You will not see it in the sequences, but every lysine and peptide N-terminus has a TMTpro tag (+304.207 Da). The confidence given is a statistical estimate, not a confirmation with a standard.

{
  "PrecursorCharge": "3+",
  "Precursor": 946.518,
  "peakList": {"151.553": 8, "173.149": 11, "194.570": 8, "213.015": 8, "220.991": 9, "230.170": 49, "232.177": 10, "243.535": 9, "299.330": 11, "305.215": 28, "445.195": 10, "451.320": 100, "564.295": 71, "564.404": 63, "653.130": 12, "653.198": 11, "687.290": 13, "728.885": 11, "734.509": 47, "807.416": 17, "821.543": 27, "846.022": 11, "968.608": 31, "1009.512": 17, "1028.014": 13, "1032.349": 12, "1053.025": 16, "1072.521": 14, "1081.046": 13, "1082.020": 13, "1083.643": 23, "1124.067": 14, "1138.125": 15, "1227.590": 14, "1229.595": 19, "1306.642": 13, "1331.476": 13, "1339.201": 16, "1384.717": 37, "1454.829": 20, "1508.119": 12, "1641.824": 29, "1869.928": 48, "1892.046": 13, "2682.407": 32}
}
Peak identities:
- 451.320: y1
- 564.404: y2
- 734.509: y4
- 821.543: y5
- 968.608: y6
- 1083.643: y7
- 564.295: b3
- 1384.717: b8
- 1641.824: b11
- 1869.928: b13
- 1072.521: b16-NH3(2+)
- 305.215: tag ion
Peptide call: SGDGKSEDAGELDFSGLLK
How sure: 99%
Could also be: none
Monoisotopic mass: 2836.5276 Da; Intensity explained: 52%; Source protein: Myosin-binding protein C, fast-type (Mybpc2, Q5XKE0); Location: 167-185; Neutral mass: 2836.532 Da; Residues whose order the peaks leave open: S1-D3, G4-D8, A9-E11, G16-L17

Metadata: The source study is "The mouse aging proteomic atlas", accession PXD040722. The sample originates from Mus musculus. The sample: strain: C57BL/6J; genotype: wild type; mixed in run: ages 6, 15, 24 and 30 months. Peptides were generated by digestion with trypsin. Note that the instrument was Orbitrap Fusion Lumos.